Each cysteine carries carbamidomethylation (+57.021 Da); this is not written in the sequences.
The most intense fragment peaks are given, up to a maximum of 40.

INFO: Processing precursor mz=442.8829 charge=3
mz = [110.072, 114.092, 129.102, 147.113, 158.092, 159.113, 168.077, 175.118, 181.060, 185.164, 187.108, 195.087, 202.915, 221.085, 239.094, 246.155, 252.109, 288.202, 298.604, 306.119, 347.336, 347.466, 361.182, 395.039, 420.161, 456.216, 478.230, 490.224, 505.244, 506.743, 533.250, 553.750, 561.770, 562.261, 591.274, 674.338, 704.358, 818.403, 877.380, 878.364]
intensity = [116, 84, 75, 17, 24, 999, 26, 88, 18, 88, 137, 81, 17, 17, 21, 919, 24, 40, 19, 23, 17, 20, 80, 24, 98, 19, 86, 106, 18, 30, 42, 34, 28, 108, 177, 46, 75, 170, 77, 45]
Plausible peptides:
#1 SVQGHNLTEDAR | near certain
Modifications: none
Chemical formula: C53H87N19O21
Theoretical neutral mass: 1325.6324 Da
Intensity explained: 79%
From protein: RNA polymerase II elongation factor ELL3 (ELL3, Q9HB65)
Location: 124-135
Order taken from the database: S1-V2
Interpreted peaks: 110.072 = imm. H | 158.092 = y1-NH3 | 159.113 = a2 | 175.118 = y1 | 187.108 = b2 | 195.087 = int. GH | 246.155 = y2 | 252.109 = int. HN | 361.182 = y3 | 478.230 = y8++ | 490.224 = y4 | 506.743 = y9++ | 561.770 = y10-H2O++ | 562.261 = y10-NH3++ | 591.274 = y5 | 704.358 = y6 | 818.403 = y7

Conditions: The origin of the sample is Homo sapiens. Fragmentation was carried out by HCD.